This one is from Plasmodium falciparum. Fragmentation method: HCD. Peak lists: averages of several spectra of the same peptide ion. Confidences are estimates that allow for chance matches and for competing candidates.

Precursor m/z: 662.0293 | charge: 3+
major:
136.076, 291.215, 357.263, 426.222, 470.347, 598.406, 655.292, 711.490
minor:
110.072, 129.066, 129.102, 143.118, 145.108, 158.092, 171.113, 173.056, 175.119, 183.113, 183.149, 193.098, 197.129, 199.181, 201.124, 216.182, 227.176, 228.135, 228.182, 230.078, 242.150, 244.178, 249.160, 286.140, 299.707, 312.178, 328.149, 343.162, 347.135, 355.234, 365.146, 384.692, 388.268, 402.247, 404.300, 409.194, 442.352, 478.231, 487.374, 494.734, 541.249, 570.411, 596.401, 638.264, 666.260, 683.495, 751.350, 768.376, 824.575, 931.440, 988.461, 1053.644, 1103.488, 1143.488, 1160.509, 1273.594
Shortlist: {"[+144.1021]-VLLQILGDGYINDNHR": "firm, 99%"}
Mods: an iTRAQ 4-plex tag on the N-terminus
Chemical formula: C85[13C]3H142N25[15N]O26
Intensity explained: 83%
Bond coverage: 15 of 15
Order taken from the database: none
Peak labels:
  110.072 imm H
  136.076 imm Y
  143.118 int(LG-CO)
  145.108 cleaved tag
  158.092 y1-NH3+
  171.113 int(LG)
  173.056 int(GD)
  175.119 y1+
  199.181 int(LL-CO)
  216.182 a1+
  227.176 int(LL)
  228.135 int(IN)
  230.078 int(ND)
  242.150 int(LQ)
  244.178 b1+
  286.140 int(LGD)
  312.178 y2+
  328.149 y5++
  343.162 int(IND)
  355.234 int(LLQ)
  357.263 b2+
  384.692 y6++
  409.194 y3-NH3+
  426.222 y3+
  442.352 a3+
  470.347 b3+
  494.734 y8++
  541.249 y4+
  570.411 a4+
  598.406 b4+
  638.264 y5-NH3+
  655.292 y5+
  683.495 a5+
  711.490 b5+
  751.350 y6-NH3+
  768.376 y6+
  824.575 b6+
  931.440 y7+
  988.461 y8+
  1053.644 b9+
  1103.488 y9+
  1143.488 y10-NH3+
  1160.509 y10+
  1273.594 y11+